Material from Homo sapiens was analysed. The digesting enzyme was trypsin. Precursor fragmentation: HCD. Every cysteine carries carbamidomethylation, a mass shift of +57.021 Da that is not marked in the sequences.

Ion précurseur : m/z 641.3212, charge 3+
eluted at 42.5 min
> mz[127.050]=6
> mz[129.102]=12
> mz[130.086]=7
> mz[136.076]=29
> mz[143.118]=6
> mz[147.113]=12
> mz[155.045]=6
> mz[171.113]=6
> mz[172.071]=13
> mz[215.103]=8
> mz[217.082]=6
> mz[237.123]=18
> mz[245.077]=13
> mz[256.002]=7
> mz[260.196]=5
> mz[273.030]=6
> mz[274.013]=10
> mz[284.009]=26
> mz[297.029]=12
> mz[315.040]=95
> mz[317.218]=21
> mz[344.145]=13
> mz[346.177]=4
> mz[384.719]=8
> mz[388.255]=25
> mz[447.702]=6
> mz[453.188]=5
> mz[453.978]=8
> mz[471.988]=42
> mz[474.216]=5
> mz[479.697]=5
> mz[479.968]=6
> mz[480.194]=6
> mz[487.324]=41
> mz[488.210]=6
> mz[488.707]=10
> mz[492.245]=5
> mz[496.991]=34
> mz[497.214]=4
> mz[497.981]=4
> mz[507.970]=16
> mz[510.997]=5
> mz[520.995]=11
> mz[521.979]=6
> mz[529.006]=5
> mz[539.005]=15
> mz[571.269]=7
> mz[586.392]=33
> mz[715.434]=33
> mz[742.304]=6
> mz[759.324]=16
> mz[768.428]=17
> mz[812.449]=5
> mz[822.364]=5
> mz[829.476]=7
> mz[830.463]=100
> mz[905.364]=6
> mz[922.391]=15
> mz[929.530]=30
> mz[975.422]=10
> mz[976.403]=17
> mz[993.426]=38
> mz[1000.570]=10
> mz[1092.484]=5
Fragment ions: 147.113 -> y1 +K, 260.196 -> y2 +I, 317.218 -> y3 +G, 388.255 -> y4 +A, 487.324 -> y5 +V, 586.392 -> y6 +V, 715.434 -> y7 +E, 830.463 -> y8 +N(+0.98), 929.530 -> y9 +V, 1000.570 -> y10 +A, 172.071 -> b2 +GN, 759.324 -> b7, 922.391 -> b8 +Y, 993.426 -> b9 +A, 497.214 -> b9++, 1092.484 -> b10 +V, 129.102 -> y1-H2O, 130.086 -> y1-NH3, 812.449 -> y8-H2O, 155.045 -> b2-NH3, 742.304 -> b7-NH3, 905.364 -> b8-NH3, 453.188 -> b8-NH3++, 975.422 -> b9-H2O, 976.403 -> b9-NH3, 488.210 -> b9-H2O++, 488.707 -> b9-NH3++, 143.118 -> int(AV-CO), 171.113 -> int(AV), 215.103 -> int(VN(+0.98)), 217.082 -> int(TD), 245.077 -> int(N(+0.98)E), 344.145 -> int(VN(+0.98)E), 492.245 -> int(KEYA), 136.076 -> imm(Y)
Assignment: GNTDNKEYAVN(+0.98)EVVAGIK (secure)
Mods: deamidation on N11
Elemental formula: C82H132N22O31
Precursor error: -0.6 ppm
Backbone bonds with an ion: 12 of 17
Source protein: Mortality factor 4-like protein 1 (MORF4L1, Q9UBU8)
Position in protein: 244-261
Species: Homo sapiens
Precursor neutral mass: 1920.942 Da